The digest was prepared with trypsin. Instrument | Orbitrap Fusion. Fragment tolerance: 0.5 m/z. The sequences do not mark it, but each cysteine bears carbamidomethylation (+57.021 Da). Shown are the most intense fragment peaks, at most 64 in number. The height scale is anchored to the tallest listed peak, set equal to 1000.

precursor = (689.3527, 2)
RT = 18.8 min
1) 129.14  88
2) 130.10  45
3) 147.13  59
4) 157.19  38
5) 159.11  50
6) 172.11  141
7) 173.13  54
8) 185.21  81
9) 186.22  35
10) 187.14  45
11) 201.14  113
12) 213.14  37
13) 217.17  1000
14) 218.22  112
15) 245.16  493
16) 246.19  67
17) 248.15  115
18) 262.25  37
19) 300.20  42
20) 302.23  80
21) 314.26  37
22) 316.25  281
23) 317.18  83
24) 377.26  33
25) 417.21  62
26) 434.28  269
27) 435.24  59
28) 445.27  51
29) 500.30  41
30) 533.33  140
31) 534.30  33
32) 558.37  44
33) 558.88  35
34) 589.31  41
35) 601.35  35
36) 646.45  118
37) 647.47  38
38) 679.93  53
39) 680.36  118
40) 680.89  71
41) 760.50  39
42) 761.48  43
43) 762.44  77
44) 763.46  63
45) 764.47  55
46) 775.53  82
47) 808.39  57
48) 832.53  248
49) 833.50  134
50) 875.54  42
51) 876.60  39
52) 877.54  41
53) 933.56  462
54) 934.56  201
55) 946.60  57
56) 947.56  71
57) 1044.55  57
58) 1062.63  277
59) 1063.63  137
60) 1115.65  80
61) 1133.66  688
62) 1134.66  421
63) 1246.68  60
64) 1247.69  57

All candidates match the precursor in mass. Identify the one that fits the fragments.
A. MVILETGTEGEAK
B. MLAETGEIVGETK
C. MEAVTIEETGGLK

B
Series b and y, matched ions: 5 for A, 16 for B and 6 for C.

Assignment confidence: 0.99
Labelled peaks:
- y1-H2O, 129.14
- y1, 147.13
- a2, 217.17
- b2, 245.16
- y2, 248.15
- b3, 316.25
- y3, 377.26
- y4, 434.28
- y4 M+1, 435.24
- b4, 445.27
- y5, 533.33
- y5 M+1, 534.30
- y6, 646.45
- y6 M+1, 647.47
- p-H2O++, 680.36
- y7, 775.53
- y8, 832.53
- y8 M+1, 833.50
- y9, 933.56
- y9 M+1, 934.56
- y10-H2O, 1044.55
- y10, 1062.63
- y10 M+1, 1063.63
- y11-H2O, 1115.65
- y11, 1133.66
- y11 M+1, 1134.66
- y12, 1246.68
- y12 M+1, 1247.69